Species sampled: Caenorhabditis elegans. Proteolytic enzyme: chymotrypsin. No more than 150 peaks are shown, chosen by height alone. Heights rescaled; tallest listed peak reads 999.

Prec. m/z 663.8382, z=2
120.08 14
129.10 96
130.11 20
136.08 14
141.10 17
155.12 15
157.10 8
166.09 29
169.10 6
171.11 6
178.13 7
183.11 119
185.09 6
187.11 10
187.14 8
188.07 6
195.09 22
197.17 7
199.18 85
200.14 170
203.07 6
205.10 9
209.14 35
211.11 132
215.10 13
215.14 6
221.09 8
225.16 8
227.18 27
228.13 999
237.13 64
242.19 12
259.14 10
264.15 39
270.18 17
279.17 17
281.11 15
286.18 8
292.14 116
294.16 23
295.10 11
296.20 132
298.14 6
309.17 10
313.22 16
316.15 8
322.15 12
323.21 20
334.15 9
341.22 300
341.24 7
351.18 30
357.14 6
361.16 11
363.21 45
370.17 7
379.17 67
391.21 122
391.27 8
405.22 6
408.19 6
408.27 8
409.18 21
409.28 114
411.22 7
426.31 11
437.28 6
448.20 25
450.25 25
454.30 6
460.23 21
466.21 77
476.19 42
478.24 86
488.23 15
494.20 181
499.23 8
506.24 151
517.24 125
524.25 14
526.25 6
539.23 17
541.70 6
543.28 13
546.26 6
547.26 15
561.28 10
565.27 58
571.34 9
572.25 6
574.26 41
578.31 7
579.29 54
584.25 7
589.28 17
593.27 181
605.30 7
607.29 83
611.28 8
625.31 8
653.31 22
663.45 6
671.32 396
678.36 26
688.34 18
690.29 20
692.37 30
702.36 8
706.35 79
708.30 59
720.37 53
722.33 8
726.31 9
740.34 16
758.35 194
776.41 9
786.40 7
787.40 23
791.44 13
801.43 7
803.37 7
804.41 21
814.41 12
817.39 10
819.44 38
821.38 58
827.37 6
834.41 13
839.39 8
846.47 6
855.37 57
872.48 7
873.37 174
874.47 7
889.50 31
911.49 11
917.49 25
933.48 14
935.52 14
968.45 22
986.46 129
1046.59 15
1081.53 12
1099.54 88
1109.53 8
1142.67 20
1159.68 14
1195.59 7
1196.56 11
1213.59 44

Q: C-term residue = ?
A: Phenylalanine (F)

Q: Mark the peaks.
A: 166.09 = y1 | 281.11 = y2 | 517.24 = y4 | 574.26 = y5 | 671.32 = y6 | 758.35 = y7 | 873.37 = y8 | 986.46 = y9 | 1099.54 = y10 | 1213.59 = y11 | 228.13 = b2 | 341.22 = b3 | 454.30 = b4 | 499.23 = y4-H2O | 653.31 = y6-H2O | 740.34 = y7-H2O | 855.37 = y8-H2O | 968.45 = y9-H2O | 1081.53 = y10-H2O | 1195.59 = y11-H2O | 1196.56 = y11-NH3 | 211.11 = b2-NH3 | 323.21 = b3-H2O | 437.28 = b4-NH3 | 200.14 = a2 | 313.22 = a3 | 426.31 = a4 | 157.10 = internal SP-CO | 185.09 = internal SP | 187.11 = internal VD-CO | 195.09 = internal GH | 199.18 = internal LI-CO | 203.07 = internal DS | 209.14 = internal HV-CO | 215.10 = internal VD | 227.18 = internal LI | 237.13 = internal HV | 292.14 = internal PGH | 294.16 = internal GHV | 298.14 = internal IDS-H2O | 316.15 = internal IDS | 357.14 = internal DSPG | 379.17 = internal SPGH | 391.21 = internal PGHV | 409.18 = internal GHVD | 506.24 = internal PGHVD | 120.08 = imm F

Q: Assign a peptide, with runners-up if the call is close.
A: INLIDSPGHVDF
Posterior probability: 99%

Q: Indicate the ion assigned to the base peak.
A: m/z 228.13 = b2; the first 2 residues (IN), charge 1+.

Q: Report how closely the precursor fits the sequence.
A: Compared with the calculated m/z (663.8381), the error amounts to +0.2 ppm.

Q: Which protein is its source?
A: Elongation factor 2 (eef-2, P29691), residues 112 to 123; the same sequence is also encoded elsewhere (other genes: 1).

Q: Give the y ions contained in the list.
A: y1, y2, y4, y5, y6, y7, y8, y9, y10 and y11.